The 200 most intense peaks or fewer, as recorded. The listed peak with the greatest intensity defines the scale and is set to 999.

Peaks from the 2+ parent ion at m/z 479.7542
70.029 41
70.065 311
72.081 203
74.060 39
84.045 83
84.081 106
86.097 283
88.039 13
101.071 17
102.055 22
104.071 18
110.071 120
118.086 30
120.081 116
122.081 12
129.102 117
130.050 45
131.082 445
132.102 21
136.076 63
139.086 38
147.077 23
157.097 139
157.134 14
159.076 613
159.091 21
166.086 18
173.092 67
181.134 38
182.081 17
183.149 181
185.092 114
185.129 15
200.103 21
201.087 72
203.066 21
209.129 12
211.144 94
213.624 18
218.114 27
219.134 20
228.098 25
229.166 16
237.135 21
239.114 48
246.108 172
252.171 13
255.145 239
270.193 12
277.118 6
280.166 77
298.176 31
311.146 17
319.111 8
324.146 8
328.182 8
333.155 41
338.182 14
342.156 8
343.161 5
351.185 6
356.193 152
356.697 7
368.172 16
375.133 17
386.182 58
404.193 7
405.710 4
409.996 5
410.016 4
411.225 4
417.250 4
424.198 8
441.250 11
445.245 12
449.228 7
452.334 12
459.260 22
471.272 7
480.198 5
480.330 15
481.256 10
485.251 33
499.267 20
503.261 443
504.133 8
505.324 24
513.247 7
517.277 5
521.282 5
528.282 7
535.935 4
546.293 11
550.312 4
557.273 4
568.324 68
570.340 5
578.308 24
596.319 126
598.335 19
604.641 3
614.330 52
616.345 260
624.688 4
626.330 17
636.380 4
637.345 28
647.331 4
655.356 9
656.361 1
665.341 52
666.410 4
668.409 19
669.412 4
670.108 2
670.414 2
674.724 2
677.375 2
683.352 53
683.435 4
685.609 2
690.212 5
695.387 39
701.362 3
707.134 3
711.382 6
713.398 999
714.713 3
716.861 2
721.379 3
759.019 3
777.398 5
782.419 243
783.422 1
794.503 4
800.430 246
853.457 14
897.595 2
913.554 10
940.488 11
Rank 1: SASPIFTHV
Confidence in the match: firm
PTMs: none; Chemical formula: C44H67N11O13; Monoisotopic mass: 957.4920 Da; Precursor mass error: +1.9 ppm; Matched intensity: 78%; Bond coverage: 7 of 8; From protein: Pre-mRNA-splicing factor CWC22 homolog (CWC22, Q9HCG8); Position in protein: 206-214; Organism: Homo sapiens; Residues whose order the peaks leave open: S1-A2
Matched peaks:
mz,ion
118.09,y(1)
255.15,y(2)
356.19,y(3)
503.26,y(4)
616.35,y(5)
713.40,y(6)
800.43,y(7)
159.08,b(2)
246.11,b(3)
237.14,y(2)-H2O
338.18,y(3)-H2O
485.25,y(4)-H2O
598.34,y(5)-H2O
695.39,y(6)-H2O
782.42,y(7)-H2O
853.46,y(8)-H2O
228.10,b(3)-H2O
131.08,a(2)
218.11,a(3)
157.10,internal SP-CO
183.15,internal PI-CO
185.09,internal SP
211.14,internal PI
239.11,internal TH
280.17,internal SPI-H2O
298.18,internal SPI
368.17,internal FTH-H2O
386.18,internal FTH
445.25,internal SPIF
459.26,internal PIFT
499.27,internal IFTH
596.32,internal PIFTH
70.07,Imm-P
72.08,Imm-V
74.06,Imm-T
86.10,Imm-L/I
110.07,Imm-H
120.08,Imm-F
783.42,y(7)-H2O isotope

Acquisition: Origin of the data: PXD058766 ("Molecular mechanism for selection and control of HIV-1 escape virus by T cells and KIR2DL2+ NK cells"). The study's record names Homo sapiens and Human immunodeficiency virus 1. The sample: strain: CD4.221-C*12:02; material: B lymphoblastoid cells; treatment: HIV-1 NL4-3 PolV472A infection; genotype: virus Pol V472A mutant; time: 3 days post infection; extract: HLA class I peptides (W6/32 immunoprecipitation); fraction: even fraction pool. Prep note: protease digestion skipped. Spectrometer: Q Exactive HF.